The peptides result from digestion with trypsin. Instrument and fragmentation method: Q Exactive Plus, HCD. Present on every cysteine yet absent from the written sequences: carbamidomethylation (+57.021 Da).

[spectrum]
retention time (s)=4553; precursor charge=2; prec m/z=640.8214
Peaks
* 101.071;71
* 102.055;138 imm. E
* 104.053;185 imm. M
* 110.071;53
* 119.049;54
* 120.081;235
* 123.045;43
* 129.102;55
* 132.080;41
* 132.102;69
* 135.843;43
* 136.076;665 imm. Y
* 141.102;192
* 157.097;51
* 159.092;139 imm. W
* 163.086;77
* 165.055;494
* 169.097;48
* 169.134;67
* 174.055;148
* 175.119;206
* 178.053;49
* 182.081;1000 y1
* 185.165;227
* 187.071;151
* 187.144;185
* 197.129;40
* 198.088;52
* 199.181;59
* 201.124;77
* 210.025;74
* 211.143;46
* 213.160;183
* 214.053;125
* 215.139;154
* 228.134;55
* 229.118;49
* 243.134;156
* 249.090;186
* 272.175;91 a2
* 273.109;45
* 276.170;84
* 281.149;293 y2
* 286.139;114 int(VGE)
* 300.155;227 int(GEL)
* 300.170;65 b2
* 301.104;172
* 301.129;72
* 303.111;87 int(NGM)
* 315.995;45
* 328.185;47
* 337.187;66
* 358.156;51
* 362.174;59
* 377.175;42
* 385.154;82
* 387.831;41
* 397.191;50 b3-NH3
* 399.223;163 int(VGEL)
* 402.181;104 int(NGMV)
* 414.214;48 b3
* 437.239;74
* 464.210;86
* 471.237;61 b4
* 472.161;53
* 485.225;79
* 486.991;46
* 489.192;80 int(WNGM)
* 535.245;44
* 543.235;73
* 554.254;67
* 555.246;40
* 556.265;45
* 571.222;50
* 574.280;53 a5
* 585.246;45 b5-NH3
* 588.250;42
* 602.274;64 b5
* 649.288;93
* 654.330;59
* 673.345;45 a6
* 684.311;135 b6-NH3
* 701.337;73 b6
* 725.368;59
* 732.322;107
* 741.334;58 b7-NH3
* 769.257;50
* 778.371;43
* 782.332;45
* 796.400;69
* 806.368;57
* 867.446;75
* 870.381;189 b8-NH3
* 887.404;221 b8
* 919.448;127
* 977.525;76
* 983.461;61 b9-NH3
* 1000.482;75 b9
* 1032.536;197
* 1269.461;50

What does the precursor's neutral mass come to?
1279.628 Da, obtained as 2 × (m/z − 1.00728).

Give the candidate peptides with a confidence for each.
IWNGMVGELVY
Estimated probability: 98%